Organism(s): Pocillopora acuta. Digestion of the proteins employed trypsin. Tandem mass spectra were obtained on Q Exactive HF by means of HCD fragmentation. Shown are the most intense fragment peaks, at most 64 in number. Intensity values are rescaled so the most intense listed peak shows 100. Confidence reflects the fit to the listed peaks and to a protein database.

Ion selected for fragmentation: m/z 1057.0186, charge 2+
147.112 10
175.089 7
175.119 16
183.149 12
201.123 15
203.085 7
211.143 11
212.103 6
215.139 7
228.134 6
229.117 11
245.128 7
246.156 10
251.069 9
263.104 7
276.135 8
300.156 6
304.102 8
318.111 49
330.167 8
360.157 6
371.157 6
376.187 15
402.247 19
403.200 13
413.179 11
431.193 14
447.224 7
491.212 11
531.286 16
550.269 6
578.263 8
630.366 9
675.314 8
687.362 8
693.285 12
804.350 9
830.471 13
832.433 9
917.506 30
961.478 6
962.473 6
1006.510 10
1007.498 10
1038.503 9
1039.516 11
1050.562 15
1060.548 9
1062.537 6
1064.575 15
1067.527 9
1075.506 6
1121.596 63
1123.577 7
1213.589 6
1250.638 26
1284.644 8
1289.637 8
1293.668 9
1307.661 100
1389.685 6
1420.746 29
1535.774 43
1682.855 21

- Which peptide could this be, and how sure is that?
  AMDLFDLGEGFSSLVEGVAR
Reliability: 99%
Close rivals: none close

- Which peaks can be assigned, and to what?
  * 175.089 = a2
* 175.119 = y1
* 201.123 = int. SL
* 203.085 = b2
* 228.134 = int. GVA
* 229.117 = int. DL
* 246.156 = y2
* 263.104 = int. FD
* 300.156 = int. LGE
* 318.111 = b3
* 360.157 = int. MDL
* 376.187 = int. DLF
* 402.247 = y4
* 403.200 = a4
* 413.179 = b4-H2O
* 431.193 = b4
* 491.212 = int. DLFD
* 531.286 = y5
* 550.269 = a5
* 578.263 = b5
* 630.366 = y6
* 693.285 = b6
* 830.471 = y8
* 917.506 = y9
* 1064.575 = y10
* 1121.596 = y11
* 1250.638 = y12
* 1289.637 = y13-H2O
* 1307.661 = y13
* 1420.746 = y14
* 1535.774 = y15
* 1682.855 = y16

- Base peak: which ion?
  m/z 1307.661 is due to y13, that is, the last 13 residues (GEGFSSLVEGVAR), charge 1+.

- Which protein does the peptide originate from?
  AB hydrolase-1 domain-containing protein (pdam_00005898, A0A3M6TBH1, Pocillopora damicornis), residues 358 to 377 (shared; other genes: 1).